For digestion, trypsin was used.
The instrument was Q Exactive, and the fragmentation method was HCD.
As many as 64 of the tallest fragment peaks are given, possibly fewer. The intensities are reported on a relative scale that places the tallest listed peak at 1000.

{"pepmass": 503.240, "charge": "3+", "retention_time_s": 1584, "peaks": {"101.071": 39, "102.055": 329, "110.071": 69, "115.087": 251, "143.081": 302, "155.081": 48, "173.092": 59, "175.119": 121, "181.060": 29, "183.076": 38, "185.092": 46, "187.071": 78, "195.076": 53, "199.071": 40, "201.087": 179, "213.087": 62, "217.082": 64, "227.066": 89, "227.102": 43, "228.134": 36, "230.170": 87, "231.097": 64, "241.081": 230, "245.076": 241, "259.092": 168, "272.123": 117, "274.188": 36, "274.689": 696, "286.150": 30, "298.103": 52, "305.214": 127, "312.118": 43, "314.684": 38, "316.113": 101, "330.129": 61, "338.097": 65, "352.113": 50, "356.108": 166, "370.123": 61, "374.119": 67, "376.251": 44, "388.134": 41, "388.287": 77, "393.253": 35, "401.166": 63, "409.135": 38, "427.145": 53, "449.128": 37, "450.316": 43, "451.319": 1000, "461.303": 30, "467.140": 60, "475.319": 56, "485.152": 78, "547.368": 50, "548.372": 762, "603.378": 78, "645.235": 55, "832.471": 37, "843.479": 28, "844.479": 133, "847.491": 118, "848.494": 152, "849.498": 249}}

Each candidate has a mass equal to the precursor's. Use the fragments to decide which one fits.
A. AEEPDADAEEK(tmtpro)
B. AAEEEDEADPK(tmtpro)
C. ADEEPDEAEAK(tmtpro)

Candidate B: AAEEEDEADPK(tmtpro). Tally of matched b and y ions: 3 for A, 7 for B and 3 for C.

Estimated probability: 0.99
Marked peaks: 451.319 = y1; 548.372 = y2; 274.689 = y2^2+; 143.081 = b2; 272.123 = b3; 401.166 = b4; 645.235 = b6; 115.087 = a2; 173.092 = int(AE-CO); 183.076 = int(AE-H2O); 185.092 = int(DP-CO); 187.071 = int(AD); 201.087 = int(AE); 213.087 = int(DP); 217.082 = int(ED-CO); 227.066 = int(ED-H2O); 231.097 = int(EE-CO); 241.081 = int(EE-H2O); 245.076 = int(ED); 259.092 = int(EE); 298.103 = int(DEA-H2O); 312.118 = int(AEE-H2O); 316.113 = int(DEA); 330.129 = int(AEE); 356.108 = int(EED-H2O); 370.123 = int(EEE-H2O); 374.119 = int(EED); 388.134 = int(EEE); 102.055 = immonium E; 305.214 = whole tag